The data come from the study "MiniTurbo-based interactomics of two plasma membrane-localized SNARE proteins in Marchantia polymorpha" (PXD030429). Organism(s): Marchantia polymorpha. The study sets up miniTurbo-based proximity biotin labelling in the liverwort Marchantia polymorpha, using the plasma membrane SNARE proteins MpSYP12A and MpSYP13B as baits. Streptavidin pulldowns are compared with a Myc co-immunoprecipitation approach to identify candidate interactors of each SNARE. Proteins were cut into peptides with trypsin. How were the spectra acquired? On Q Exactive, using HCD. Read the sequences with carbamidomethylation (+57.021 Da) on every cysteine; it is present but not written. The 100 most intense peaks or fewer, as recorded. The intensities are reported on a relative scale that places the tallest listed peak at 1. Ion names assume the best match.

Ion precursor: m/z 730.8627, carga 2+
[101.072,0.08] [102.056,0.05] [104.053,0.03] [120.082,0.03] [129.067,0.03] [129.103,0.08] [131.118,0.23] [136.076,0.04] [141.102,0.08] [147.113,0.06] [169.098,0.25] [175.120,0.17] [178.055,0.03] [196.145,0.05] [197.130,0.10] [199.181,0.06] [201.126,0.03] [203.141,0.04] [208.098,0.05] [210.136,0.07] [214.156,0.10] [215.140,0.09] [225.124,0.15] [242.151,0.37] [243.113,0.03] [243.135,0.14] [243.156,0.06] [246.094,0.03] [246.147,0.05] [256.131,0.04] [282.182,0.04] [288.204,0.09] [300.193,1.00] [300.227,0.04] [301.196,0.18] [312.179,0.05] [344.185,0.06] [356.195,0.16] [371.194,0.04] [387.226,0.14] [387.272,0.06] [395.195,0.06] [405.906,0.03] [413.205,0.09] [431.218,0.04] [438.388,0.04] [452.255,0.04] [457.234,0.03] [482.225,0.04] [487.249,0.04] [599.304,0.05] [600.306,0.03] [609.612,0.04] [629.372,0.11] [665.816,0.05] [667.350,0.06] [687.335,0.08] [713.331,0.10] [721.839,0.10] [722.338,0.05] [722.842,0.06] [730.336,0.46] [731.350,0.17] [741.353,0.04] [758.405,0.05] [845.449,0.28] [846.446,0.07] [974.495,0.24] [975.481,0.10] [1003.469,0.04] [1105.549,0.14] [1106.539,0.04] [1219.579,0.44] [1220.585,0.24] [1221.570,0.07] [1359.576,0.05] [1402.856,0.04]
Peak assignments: 101.07 (immonium Q), 102.06 (immonium E), 104.05 (immonium M), 175.12 (y1), 214.16 (a2), 225.12 (b2-17), 242.15 (b2), 243.16 (b2 isotope), 288.20 (y2), 356.20 (b3), 371.19 (y6-17^2), 387.27 (y3), 629.37 (y5), 665.82 (y11-17^2), 845.45 (y7), 846.45 (y7 isotope), 974.50 (y8), 1219.58 (y10), 1220.59 (y10 isotope)
Putative peptide: LQNMESENQVLR
Estimated confidence: firm
Close rivals: none
Elemental formula: C59H101N19O22S
Calculated mass: 1459.7089 Da
Mass error: +1.3 ppm
Matched intensity: 34%
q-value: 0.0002
Protein: Uncharacterized protein (AXG93_4225s1010, A0A176WRP2)
Protein's organism: Marchantia polymorpha
Measured neutral mass: 1459.711 Da